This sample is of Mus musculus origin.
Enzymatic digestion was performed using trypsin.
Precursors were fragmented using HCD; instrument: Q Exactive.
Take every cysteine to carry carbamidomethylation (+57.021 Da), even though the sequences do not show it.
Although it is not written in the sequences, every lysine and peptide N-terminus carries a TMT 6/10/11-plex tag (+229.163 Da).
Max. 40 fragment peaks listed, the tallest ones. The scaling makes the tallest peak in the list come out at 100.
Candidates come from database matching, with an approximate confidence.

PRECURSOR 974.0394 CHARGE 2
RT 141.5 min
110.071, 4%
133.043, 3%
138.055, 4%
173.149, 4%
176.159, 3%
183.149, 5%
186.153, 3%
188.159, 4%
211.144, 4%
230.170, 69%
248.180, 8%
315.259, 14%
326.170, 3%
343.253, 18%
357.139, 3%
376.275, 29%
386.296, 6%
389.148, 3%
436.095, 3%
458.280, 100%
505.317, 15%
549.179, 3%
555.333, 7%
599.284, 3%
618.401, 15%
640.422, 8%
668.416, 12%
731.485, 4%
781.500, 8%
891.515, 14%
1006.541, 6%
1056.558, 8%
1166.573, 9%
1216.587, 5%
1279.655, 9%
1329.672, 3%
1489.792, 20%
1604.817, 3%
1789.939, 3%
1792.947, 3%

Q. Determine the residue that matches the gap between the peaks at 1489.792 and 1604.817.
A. With a residue mass of 115.027, aspartate (D) matches the gap of 115.025.

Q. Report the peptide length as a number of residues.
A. It contains 12 residues.

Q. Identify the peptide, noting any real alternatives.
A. LDPILCDCILEK (almost certain)

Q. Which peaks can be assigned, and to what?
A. 133.04 C(cam) immonium | 183.15 internal PI-CO | 211.14 internal PI | 230.17 tag ion | 315.26 a1 | 326.17 internal DPI | 343.25 b1 | 376.28 y1 | 389.15 internal LCD | 436.10 internal CDC | 458.28 b2 | 505.32 y2 | 549.18 internal LCDC | 555.33 b3 | 599.28 internal PILCD | 618.40 y3 | 640.42 a4 | 668.42 b4 | 731.49 y4 | 781.50 b5 | 891.52 y5 | 1006.54 y6 | 1056.56 b7 | 1166.57 y7 | 1216.59 b8 | 1279.66 y8 | 1329.67 b9 | 1489.79 y10 | 1604.82 y11

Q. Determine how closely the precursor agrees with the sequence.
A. Theory gives m/z 974.0384; the error is then +1.0 ppm.

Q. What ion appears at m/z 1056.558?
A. Identity of m/z 1056.558: b7 - the first 7 residues (LDPILCD), charge 1+.